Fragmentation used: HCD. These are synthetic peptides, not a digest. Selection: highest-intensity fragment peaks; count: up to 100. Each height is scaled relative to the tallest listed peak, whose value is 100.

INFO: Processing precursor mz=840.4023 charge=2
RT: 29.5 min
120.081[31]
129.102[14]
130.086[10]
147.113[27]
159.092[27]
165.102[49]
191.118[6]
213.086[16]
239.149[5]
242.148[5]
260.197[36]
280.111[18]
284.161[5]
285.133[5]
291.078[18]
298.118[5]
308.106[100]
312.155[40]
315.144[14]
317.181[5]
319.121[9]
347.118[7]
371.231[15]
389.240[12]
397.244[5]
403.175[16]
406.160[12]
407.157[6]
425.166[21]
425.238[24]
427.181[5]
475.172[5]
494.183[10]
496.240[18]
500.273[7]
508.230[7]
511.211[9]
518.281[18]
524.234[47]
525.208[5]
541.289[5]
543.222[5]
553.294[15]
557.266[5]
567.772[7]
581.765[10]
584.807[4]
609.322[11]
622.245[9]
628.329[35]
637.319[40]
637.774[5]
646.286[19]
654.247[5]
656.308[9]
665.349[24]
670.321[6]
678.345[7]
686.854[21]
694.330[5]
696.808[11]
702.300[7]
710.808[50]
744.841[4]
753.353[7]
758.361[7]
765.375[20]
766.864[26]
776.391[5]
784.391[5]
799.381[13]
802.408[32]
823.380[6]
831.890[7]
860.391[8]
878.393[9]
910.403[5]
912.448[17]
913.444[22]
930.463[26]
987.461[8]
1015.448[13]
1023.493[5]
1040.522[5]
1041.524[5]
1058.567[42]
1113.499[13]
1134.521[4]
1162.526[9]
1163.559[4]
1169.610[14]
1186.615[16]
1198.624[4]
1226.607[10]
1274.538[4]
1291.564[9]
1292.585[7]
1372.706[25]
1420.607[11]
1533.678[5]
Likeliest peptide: FC(+57.02)WQKQHFEEIK
Estimated probability: 0.99
Mods: carbamidomethylation on C2 | Precursor error: -1.5 ppm | Explained intensity: 60%
Peaks accounted for:
- 120.081: imm F
- 129.102: y(1)-H2O
- 130.086: y(1)-NH3
- 147.113: y(1)
- 159.092: imm W
- 260.197: y(2)
- 280.111: a(2)
- 285.133: internal HF
- 308.106: b(2)
- 315.144: internal WQ
- 319.121: internal C(+57.02)W-CO
- 347.118: internal C(+57.02)W
- 371.231: y(3)-H2O
- 389.240: y(3)
- 406.160: internal FEE
- 475.172: internal C(+57.02)WQ
- 494.183: b(3)
- 500.273: y(4)-H2O
- 508.230: b(7)(2+)
- 518.281: y(4)
- 541.289: internal KQHF
- 543.222: internal HFEE
- 581.765: b(8)(2+)
- 584.807: y(9)-H2O(2+)
- 622.245: b(4)
- 637.774: b(9)-NH3(2+)
- 646.286: b(9)(2+)
- 665.349: y(5)
- 678.345: y(10)-NH3(2+)
- 686.854: y(10)(2+)
- 702.300: b(10)-NH3(2+)
- 710.808: b(10)(2+)
- 758.361: y(11)-NH3(2+)
- 766.864: y(11)(2+)
- 784.391: y(6)-H2O
- 802.408: y(6)
- 831.890: prec-NH3(2+)
- 860.391: b(6)-H2O
- 878.393: b(6)
- 912.448: y(7)-H2O
- 913.444: y(7)-NH3
- 930.463: y(7)
- 987.461: a(7)
- 1015.448: b(7)
- 1041.524: y(8)-NH3
- 1058.567: y(8)
- 1134.521: a(8)
- 1162.526: b(8)
- 1186.615: y(9)
- 1274.538: b(9)-NH3
- 1291.564: b(9)
- 1372.706: y(10)
- 1420.607: b(10)
- 1533.678: b(11)